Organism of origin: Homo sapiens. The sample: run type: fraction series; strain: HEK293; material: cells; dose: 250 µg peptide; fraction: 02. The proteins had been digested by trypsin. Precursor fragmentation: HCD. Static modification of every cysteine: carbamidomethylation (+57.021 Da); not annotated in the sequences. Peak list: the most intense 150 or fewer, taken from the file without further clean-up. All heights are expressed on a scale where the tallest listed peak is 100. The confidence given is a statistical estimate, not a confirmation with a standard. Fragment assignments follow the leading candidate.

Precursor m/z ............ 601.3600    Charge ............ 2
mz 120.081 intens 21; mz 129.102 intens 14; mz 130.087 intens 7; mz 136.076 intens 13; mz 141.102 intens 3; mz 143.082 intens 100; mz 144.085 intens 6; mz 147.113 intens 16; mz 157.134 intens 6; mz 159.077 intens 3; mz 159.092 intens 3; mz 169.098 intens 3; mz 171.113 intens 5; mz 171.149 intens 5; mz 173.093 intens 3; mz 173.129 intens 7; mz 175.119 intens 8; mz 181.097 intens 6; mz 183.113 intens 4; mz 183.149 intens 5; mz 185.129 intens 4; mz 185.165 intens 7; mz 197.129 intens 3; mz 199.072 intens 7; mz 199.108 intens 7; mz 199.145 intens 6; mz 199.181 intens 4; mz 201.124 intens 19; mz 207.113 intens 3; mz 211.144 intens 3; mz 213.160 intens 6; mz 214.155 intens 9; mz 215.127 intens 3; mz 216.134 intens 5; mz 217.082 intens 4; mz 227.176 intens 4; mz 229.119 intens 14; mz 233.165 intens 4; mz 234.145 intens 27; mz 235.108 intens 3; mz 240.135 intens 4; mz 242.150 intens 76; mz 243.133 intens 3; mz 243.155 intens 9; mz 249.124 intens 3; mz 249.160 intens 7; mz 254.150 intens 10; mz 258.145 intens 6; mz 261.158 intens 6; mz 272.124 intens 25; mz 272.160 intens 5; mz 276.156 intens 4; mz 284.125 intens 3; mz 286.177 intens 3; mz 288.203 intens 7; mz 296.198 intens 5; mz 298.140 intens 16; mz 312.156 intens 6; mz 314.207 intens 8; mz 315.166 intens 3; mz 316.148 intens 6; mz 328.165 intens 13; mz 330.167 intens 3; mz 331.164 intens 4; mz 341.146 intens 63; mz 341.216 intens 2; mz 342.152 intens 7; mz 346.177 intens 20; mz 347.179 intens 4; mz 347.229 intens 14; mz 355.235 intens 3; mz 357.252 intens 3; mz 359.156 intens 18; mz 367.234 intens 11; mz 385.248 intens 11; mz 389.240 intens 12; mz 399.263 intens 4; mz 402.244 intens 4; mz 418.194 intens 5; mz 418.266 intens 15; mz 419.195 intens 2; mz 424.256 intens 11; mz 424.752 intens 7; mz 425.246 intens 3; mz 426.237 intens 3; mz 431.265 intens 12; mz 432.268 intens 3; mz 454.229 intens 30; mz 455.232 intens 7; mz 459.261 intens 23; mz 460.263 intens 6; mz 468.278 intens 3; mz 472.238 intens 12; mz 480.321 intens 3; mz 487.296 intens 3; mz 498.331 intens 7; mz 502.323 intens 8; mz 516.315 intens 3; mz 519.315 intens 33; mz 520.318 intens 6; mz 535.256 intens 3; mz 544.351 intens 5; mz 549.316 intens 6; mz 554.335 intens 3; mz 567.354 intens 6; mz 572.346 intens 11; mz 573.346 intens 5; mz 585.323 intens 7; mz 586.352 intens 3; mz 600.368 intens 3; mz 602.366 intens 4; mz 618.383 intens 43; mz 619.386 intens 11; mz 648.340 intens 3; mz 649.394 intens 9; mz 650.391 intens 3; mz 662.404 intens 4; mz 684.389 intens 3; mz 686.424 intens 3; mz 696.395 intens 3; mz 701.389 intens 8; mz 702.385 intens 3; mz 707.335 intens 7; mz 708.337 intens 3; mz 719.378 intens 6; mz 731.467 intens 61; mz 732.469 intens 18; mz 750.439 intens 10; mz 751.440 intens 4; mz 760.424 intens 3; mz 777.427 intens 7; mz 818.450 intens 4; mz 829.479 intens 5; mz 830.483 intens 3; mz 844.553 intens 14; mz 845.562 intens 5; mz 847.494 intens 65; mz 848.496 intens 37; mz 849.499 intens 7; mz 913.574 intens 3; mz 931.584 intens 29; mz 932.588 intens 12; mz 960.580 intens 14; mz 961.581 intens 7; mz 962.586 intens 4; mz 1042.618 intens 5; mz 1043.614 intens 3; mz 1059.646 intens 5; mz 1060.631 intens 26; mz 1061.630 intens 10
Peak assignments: 147.113 [y1], 234.145 [y2], 347.229 [y3], 418.266 [y4], 519.315 [y5], 618.383 [y6], 731.467 [y7], 844.553 [y8], 931.584 [y9], 1060.631 [y10], 129.102 [y1-18], 130.087 [y1-17], 216.134 [y2-18], 913.574 [y9-18], 1042.618 [y10-18], 243.133 [a2], 330.167 [a3], 254.150 [int(VTA-18)], 272.160 [int(VTA)], 286.177 [int(TAI)], 296.198 [int(SLL-18)], 314.207 [int(SLL)], 385.248 [int(LVTA)], 520.318 [y5 13C], 619.386 [y6 13C], 732.469 [y7 13C], 845.562 [y8 13C], 932.588 [y9 13C], 1043.614 [y10-18 13C], 1061.630 [y10 13C]
Proposed sequence: [Acetyl]-VESLLVTAISK (90%)
Formula: C54H96N12O18
Error: +7.4 ppm
Matched intensity: 28%
Bond coverage: 10 of 10
Source protein: ATP-dependent RNA helicase DHX15 (DHX15, O43143)
Location: 453-463
Taxon: Homo sapiens
Precursor neutral mass: 1200.705 Da
Residues the ladder does not order: none